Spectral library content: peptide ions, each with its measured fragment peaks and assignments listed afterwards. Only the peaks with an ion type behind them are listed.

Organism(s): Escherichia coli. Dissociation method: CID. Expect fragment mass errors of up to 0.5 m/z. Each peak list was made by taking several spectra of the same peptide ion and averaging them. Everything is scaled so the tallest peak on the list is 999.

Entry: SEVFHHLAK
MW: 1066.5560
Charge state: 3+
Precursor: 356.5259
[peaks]
(189.10,106) (a2)
(217.10,170) (b2)
(234.80,31) (y4^2)
(303.20,65) (y5^2)
(350.70,115) (precursor-H2O^3)
(376.90,187) (y6^2)
(426.40,999) (y7^2)
(461.30,34) (b8^2)
(468.30,25) (y4)
(490.70,59) (y8^2)
(605.30,40) (y5)
(606.30,14) (y5 M+1)
Match confidence: very strong, 99%

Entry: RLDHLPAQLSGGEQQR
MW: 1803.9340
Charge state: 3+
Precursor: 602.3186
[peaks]
(366.80,51) (b6^2)
(381.30,50) (y7^2)
(385.30,80) (b3)
(402.40,105) (b7^2)
(431.20,77) (y3)
(466.40,955) (b8^2)
(492.90,83) (y9-H2O^2)
(522.50,637) (b4 or b9^2)
(557.40,450) (b10-H2O^2)
(566.50,292) (b10^2)
(607.40,73) (a5)
(617.30,192) (y5)
(623.40,43) (b12^2)
(635.40,778) (b5)
(636.30,238) (b5 M+1)
(642.60,140) (y12^2)
(674.30,652) (y6)
(675.30,205) (y6 M+1)
(688.00,75) (b13^2)
(752.10,64) (b14^2)
(761.40,999) (y7)
(762.40,325) (y7 M+1)
(803.50,109) (b7)
(874.50,314) (y8)
(875.50,116) (y8 M+1)
(1002.50,64) (y9)
(1170.60,57) (y11)
Match confidence: very strong, 99%

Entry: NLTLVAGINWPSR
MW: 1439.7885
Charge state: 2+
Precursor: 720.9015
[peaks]
(311.20,122) (b3-H2O)
(359.30,366) (y3)
(424.30,106) (b4-H2O)
(523.30,88) (b5-H2O)
(524.30,100) (b5-NH3)
(541.30,177) (b5)
(545.30,389) (y4)
(546.40,90) (y4 M+1)
(595.30,237) (b6-NH3)
(607.40,79) (y11^2)
(612.30,173) (b6)
(652.40,101) (b7-NH3)
(659.30,501) (y5)
(660.40,162) (y5 M+1)
(669.50,72) (b7)
(764.50,97) (b8-H2O)
(765.40,109) (b8-NH3)
(772.40,184) (y6)
(773.40,75) (y6 M+1)
(782.50,241) (b8)
(783.40,86) (b8 M+1)
(812.40,60) (y7-NH3)
(829.40,999) (y7)
(830.40,323) (y7 M+1)
(879.40,60) (b9-NH3)
(896.40,220) (b9)
(897.50,80) (b9 M+1)
(900.50,636) (y8)
(901.40,211) (y8 M+1)
(999.50,308) (y9)
(1000.40,125) (y9 M+1)
(1064.60,62) (b10-H2O)
(1082.50,468) (b10)
(1083.50,186) (b10 M+1)
(1112.50,142) (y10)
(1113.70,81) (y10 M+1)
(1179.50,68) (b11)
(1213.60,117) (y11)
(1214.50,61) (y11 M+1)
Match confidence: very strong, 99%

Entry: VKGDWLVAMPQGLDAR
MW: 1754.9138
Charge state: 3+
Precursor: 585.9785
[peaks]
(246.10,165) (y2)
(361.20,33) (y3)
(378.80,761) (y7^2)
(444.20,121) (y8^2)
(474.30,31) (y4)
(500.70,185) (b9^2)
(531.30,165) (y5)
(532.20,50) (y5 M+1)
(568.30,108) (b5-H2O)
(576.90,117) (y11-H2O^2)
(613.50,34) (b11^2)
(659.40,53) (y6)
(699.40,87) (b6)
(700.40,38) (b6 M+1)
(756.30,999) (y7)
(757.30,316) (y7 M+1)
(798.30,109) (b7)
(799.40,42) (b7 M+1)
(869.30,165) (b8)
(870.40,83) (b8 M+1)
(887.40,65) (y8)
(958.40,55) (y9)
(1000.30,295) (b9)
(1001.40,143) (b9 M+1)
Match confidence: very strong, 99%